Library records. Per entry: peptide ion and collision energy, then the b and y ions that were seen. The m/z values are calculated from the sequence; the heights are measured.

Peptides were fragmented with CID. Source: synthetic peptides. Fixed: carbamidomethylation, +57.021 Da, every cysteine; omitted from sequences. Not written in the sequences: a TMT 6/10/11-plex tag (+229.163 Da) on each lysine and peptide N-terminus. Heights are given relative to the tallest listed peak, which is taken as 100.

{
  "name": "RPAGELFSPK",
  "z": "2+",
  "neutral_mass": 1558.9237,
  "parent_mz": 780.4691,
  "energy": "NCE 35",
  "masses": [370.716,376.276,386.271,427.258,473.328,475.281,500.793,544.309,554.361,560.361,587.837,592.835,611.383,707.429,740.425,820.513,853.509,949.556,1000.578,1006.577,1077.614,1087.610,1174.667,1184.662],
  "heights": [3.0,36.0,51.0,2.0,100.0,4.0,3.0,6.0,3.0,35.0,3.0,1.0,7.0,26.0,37.0,27.0,10.0,3.0,19.0,8.0,3.0,31.0,92.0,6.0],
  "annotation": ["b5++","y1","b1","b6++","y2","y6++","b7++","b8++","b3","y3","y9++","b9++","b4","y4","b5","y5","b6","y6","b7","y7","y8","b8","y9","b9"]
}

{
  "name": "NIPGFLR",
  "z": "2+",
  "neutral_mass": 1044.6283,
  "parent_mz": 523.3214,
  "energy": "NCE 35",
  "masses": [175.119,246.650,288.203,344.213,435.271,457.297,492.293,554.350,589.346,611.371,702.430,758.440,871.524],
  "heights": [29.0,3.0,4.0,58.0,3.0,93.0,6.0,2.0,100.0,41.0,30.0,94.0,60.0],
  "annotation": ["y1","y4++","y2","b1","y3","b2","y4","b3","y5","b4","y6","b5","b6"]
}

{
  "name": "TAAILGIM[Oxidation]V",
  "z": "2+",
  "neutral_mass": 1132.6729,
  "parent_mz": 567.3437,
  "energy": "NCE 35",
  "masses": [265.122,378.206,435.227,473.292,548.311,586.376,661.395,699.460,756.482,869.566],
  "heights": [52.3,9.1,63.7,6.8,27.3,34.1,2.3,45.4,15.9,100.0],
  "annotation": ["y2","y3","y4","b3","y5","b4","y6","b5","b6","b7"]
}

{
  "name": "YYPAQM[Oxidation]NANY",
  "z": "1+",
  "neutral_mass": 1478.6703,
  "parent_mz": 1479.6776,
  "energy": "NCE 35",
  "masses": [556.297,628.240,653.350,724.387,756.298,827.335,852.445,924.388,999.481,1087.451,1113.524,1184.561,1298.604],
  "heights": [55.0,1.0,6.0,35.0,2.0,1.0,85.0,100.0,23.0,79.0,30.0,54.0,94.0],
  "annotation": ["b2","y5","b3","b4","y6","y7","b5","y8","b6","y9","b7","b8","b9"]
}

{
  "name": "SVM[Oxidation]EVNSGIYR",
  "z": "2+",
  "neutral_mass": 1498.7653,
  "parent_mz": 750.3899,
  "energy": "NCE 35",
  "masses": [298.164,317.202,338.182,416.271,451.266,508.288,563.306,592.292,595.320,692.349,709.363,791.417,808.431,905.460,937.474,992.492,1049.513,1084.509,1162.598,1183.578,1325.661],
  "heights": [1.0,34.0,8.0,43.0,4.0,16.0,13.0,2.0,31.0,63.0,100.0,30.0,85.0,19.0,26.0,10.0,20.0,25.0,40.0,19.0,26.0],
  "annotation": ["y5++","b1","y2","b2","y3","y4","b3","y10++","y5","b4","y6","b5","y7","b6","y8","b7","b8","y9","b9","y10","b10"]
}